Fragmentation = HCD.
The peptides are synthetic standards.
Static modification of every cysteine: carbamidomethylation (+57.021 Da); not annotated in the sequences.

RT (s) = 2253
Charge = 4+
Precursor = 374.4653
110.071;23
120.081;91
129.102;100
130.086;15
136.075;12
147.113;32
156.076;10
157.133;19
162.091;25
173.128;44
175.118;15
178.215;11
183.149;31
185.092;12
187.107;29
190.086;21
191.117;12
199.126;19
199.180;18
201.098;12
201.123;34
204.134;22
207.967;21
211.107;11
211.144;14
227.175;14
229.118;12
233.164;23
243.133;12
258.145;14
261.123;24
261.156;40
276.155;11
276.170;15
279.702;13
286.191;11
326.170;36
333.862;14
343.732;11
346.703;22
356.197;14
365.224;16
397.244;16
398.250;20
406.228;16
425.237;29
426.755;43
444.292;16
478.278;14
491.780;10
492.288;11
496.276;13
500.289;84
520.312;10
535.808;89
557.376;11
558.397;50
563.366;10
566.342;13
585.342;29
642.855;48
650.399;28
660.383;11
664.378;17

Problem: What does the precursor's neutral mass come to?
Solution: 1493.832 Da; that is (m/z − 1.00728) times 4.

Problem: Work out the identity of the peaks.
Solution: 129.102 y1-H2O; 120.081 imm F; 535.808 y9(2+); 500.289 y8(2+); 642.855 y11(2+); 426.755 y7(2+); 326.170 b3; 201.123 internal-LD-CO; 147.113 y1; 183.149 a2; 585.342 y10(2+); 425.237 b4; 110.071 imm H; 397.244 a4; 130.086 y1-NH3; 211.144 b2; 258.145 y2-H2O; 333.862 y8(3+); 496.276 b5; 229.118 internal-LD; 492.288 b9(2+); 276.155 y2; 491.780 y8-NH3(2+)

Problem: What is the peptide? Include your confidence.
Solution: PLDVAFLRAVHEK
ID confidence: 99%
Next best: nothing close